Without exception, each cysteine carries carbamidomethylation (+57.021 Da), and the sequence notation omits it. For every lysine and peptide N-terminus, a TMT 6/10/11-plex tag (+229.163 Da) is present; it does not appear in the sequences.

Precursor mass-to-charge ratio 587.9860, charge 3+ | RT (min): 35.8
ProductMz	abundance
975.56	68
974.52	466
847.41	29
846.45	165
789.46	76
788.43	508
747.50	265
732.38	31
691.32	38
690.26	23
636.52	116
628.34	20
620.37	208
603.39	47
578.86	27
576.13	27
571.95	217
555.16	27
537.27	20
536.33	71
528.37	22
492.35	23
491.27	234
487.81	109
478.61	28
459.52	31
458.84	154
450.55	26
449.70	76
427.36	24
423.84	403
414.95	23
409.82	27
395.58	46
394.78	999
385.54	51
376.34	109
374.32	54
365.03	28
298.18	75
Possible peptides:
1) PFESGVQPAEDK (99%)
PTMs: only the fixed ones | Theoretical neutral mass: 1760.9351 Da | Precursor error: +0.6 ppm | Share of listed intensity explained: 86% | Bond coverage: 8 of 11 | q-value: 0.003 | Neutral mass: 1760.936 Da | Order not shown by the fragments: P1-S4
Explained peaks: y1 376.34 | y2 491.27 | y3 620.37 | y4 691.32 | y5 788.43 | y5(2+) 394.78 | y6(2+) 458.84 | b4 690.26 | b5 747.50 | b6 846.45 | b6(2+) 423.84 | b7 974.52 | b7(2+) 487.81 | b8(2+) 536.33 | b9(2+) 571.95 | b10(2+) 636.52 | y2 M+1 492.35 | y5 M+1 789.46 | b6 M+1 847.41 | b7 M+1 975.56

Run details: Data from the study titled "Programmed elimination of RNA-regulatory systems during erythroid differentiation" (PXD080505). The study covers Homo sapiens and Mus musculus. Conditions of this sample: material: sorted blood reticulocytes; method: TMT multiplexed, SPS-MS3 with FAIMS; fraction: BPRP fraction 12. Cleavage enzyme: trypsin. These are CID spectra. Low-resolution MS/MS; allow 0.5 m/z on fragment masses.